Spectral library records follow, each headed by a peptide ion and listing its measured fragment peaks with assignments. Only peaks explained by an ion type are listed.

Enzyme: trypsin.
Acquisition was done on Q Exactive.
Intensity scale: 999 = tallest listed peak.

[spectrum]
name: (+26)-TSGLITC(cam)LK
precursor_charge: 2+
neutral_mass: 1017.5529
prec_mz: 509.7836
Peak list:
521.276 / 999 "y4"
634.360 / 864 "y5"
187.108 / 658 "a2"
804.465 / 521 "y7"
272.124 / 452 "b3"
420.227 / 349 "y3"
891.498 / 249 "y8"
147.113 / 227 "y1"
215.103 / 222 "b2"
129.102 / 213 "y1-H2O"
747.446 / 209 "y6"
254.113 / 199 "b3-H2O"
260.197 / 197 "y2"
262.086 / 192 "internal TC(cam)"
375.171 / 177 "internal ITC(cam)"
130.086 / 169 "y1-NH3"
357.213 / 159 "a4"
357.160 / 133 "internal ITC(cam)-H2O"
258.145 / 130 "internal SGL"
133.043 / 105 "imm(C(cam))"
385.208 / 100 "b4"
197.092 / 91 "b2-H2O"
171.112 / 73 "internal GL"
143.118 / 72 "internal GL-CO"
284.196 / 61 "internal GLI"
215.139 / 55 "internal IT"
503.265 / 52 "y4-H2O"
385.246 / 44 "internal GLIT"
Certainty: good

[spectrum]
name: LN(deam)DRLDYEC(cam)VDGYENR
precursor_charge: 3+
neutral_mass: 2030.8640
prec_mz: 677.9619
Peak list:
753.316 / 999 "y6"
638.289 / 758 "y5"
1020.463 / 465 "b8"
728.357 / 430 "b6"
136.076 / 391 "imm(Y)"
133.043 / 378 "imm(C(cam))"
852.383 / 269 "y7"
289.162 / 244 "y2"
891.420 / 206 "b7"
500.246 / 166 "b4"
175.119 / 146 "y1"
1012.417 / 143 "y8"
232.112 / 134 "internal C(cam)V-CO"
418.204 / 125 "y3"
272.136 / 120 "y2-NH3"
1180.487 / 112 "b9"
581.269 / 93 "y4"
992.470 / 82 "a8"
736.294 / 72 "y6-NH3"
187.108 / 67 "internal VD-CO"
158.092 / 57 "y1-NH3"
836.356 / 51 "y13-NH3++"
735.303 / 50 "y6-H2O"
1152.501 / 50 "a9"
290.080 / 49 "internal EC(cam)"
613.331 / 49 "b5"
863.429 / 48 "a7"
215.102 / 47 "internal VD"
835.362 / 46 "y7-NH3"
293.113 / 43 "internal YE"
265.119 / 41 "internal YE-CO"
375.133 / 40 "internal C(cam)VD"
112.087 / 40 "imm(R-NH3)"
229.118 / 38 "b2"
401.179 / 37 "y3-NH3"
400.193 / 35 "y3-H2O"
621.265 / 34 "y5-NH3"
260.107 / 32 "internal C(cam)V"
1451.603 / 31 "b12"
Certainty: good